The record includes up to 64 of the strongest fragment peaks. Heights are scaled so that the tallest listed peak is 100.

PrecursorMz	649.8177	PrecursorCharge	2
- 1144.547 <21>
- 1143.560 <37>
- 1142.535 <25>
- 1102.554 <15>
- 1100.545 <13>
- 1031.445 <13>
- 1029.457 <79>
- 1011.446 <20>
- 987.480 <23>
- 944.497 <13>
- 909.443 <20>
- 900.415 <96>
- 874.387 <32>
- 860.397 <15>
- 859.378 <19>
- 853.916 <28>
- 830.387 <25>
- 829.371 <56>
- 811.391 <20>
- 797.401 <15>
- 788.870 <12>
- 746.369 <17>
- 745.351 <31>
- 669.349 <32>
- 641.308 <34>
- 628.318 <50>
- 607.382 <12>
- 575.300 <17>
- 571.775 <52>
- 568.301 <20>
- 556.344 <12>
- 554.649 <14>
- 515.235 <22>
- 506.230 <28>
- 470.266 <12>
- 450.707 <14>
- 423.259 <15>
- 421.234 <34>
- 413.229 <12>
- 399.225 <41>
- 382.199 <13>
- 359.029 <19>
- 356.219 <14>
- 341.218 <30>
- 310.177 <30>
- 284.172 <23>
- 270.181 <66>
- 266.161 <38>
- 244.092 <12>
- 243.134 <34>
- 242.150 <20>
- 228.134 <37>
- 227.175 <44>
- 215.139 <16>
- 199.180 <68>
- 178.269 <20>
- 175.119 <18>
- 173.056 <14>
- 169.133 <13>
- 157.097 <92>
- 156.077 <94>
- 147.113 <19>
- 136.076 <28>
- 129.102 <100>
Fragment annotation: 156.077 (y_1 +H) | 284.172 (y_2 +K) | 421.234 (y_3 +H) | 568.301 (y_4 +F) | 669.349 (y_5 +T) | 829.371 (y_6 +C(+57.02)) | 900.415 (y_7 +A) | 450.707 (y_7²⁺) | 1029.457 (y_8 +E) | 515.235 (y_8²⁺) | 1142.535 (y_9 +L) | 571.775 (y_9²⁺) | 157.097 (b_1 +(+43.01)-L) | 270.181 (b_2 +L) | 399.225 (b_3 +E) | 470.266 (b_4 +A) | 1143.560 (b_9) | 266.161 (y_2-H2O) | 1011.446 (y_8-H2O) | 506.230 (y_8-H2O²⁺) | 860.397 (b_7-H2O) | 129.102 (a_1) | 641.308 (prec-NH3²⁺) | 215.139 (internal LE-CO) | 243.134 (internal LE) | 413.229 (internal FHK)
Sequence: (+43.01)-LLEAC(+57.02)TFHKH - 85%
PTMs: carbamylation on the N-terminus and carbamidomethylation on C5; Formula: C57H87N17O16S; Precursor mass error: -2.2 ppm; Explained intensity: 57%; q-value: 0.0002; Protein: Serotransferrin (Tf, Q921I1); Location: 688-697; Taxon: Mus musculus; Precursor neutral mass: 1297.621 Da; Residues whose order the peaks leave open: none

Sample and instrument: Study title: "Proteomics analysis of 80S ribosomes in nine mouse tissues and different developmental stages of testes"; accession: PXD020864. Sample: Mus musculus. Conditions of this sample: material: kidney; time: adult; extract: 80S ribosome (monosome) proteins. The enzyme used for digestion was trypsin. Data were collected with HCD fragmentation on Orbitrap Fusion Lumos.